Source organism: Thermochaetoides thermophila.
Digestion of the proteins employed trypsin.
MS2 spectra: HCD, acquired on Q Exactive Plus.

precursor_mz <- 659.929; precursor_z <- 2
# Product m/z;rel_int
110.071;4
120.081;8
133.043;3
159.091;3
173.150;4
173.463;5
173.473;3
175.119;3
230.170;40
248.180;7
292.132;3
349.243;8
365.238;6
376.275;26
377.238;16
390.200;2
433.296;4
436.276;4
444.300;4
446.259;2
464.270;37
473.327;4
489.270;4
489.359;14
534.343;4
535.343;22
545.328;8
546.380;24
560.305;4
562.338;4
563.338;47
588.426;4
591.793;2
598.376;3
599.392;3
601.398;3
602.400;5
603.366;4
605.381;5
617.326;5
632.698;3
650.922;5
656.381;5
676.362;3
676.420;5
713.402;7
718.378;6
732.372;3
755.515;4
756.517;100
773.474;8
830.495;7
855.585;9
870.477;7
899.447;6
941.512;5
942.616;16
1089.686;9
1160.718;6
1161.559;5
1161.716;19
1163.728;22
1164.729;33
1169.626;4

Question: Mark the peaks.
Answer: 120.081 (Imm-F), 230.170 (cleaved tag), 349.243 (a1), 376.275 (y1), 377.238 (b1), 436.276 (a2), 446.259 (b2-H2O), 464.270 (b2), 489.359 (y2), 535.343 (a3), 545.328 (b3-H2O), 546.380 (y3), 563.338 (b3), 650.922 (parent-H2O 2+), 756.517 (y5), 773.474 (b5), 830.495 (b6), 855.585 (y6), 942.616 (y7)

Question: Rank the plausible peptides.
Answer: (+229.16)-FSVPIGLK(+229.16), 99%